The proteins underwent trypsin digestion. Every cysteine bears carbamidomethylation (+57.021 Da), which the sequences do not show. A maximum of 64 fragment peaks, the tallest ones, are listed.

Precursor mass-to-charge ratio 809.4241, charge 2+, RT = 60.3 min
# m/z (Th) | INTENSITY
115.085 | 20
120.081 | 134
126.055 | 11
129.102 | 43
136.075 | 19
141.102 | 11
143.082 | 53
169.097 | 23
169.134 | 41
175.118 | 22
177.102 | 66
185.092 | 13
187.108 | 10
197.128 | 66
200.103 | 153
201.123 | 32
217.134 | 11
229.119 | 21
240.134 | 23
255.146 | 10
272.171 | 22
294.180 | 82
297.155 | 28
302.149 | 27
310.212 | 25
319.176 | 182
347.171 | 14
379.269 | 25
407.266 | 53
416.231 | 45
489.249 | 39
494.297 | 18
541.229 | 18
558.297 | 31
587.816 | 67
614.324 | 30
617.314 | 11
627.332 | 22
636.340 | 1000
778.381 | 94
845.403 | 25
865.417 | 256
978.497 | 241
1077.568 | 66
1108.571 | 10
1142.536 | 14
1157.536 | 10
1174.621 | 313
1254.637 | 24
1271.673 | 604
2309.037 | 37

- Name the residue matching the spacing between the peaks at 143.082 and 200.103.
  Gap: 57.021 | Match: glycine (G) | Residue mass: 57.021

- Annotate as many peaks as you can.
  y(12)^2 (636.34), y(12) (1271.67), y(11) (1174.62), y(8) (865.42), y(9) (978.50), a(4) (319.18), b(3) (200.10), immonium F (120.08), y(7) (778.38), int. PPV (294.18), y(11)^2 (587.82), y(10) (1077.57), int. PV (197.13), b(2) (143.08), int. PPVI (407.27), int. PV-CO (169.13), int. IS (201.12), y(5) (558.30), int. GFP (302.15), int. PVI (310.21), y(12)-NH3 (1254.64), y(1) (175.12), y(12)-H2O^2 (627.33), y(2) (272.17), a(2) (115.09), immonium Y (136.08), int. PPVIS (494.30), b(4) (347.17), y(2)-NH3 (255.15)

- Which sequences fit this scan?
  AAGFPPVISGYANTPR
Match confidence: firm, 99%

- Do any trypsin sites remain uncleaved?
  No, none.

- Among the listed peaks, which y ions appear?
  y1, y2, y5, y7, y8, y9, y10, y11 and y12.

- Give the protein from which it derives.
  USP domain-containing protein (SMACR_06496, A0A8S8ZJD6), residues 813 to 828.

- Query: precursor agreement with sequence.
  That is an error of +1.6 ppm, since the calculated m/z is 809.4228.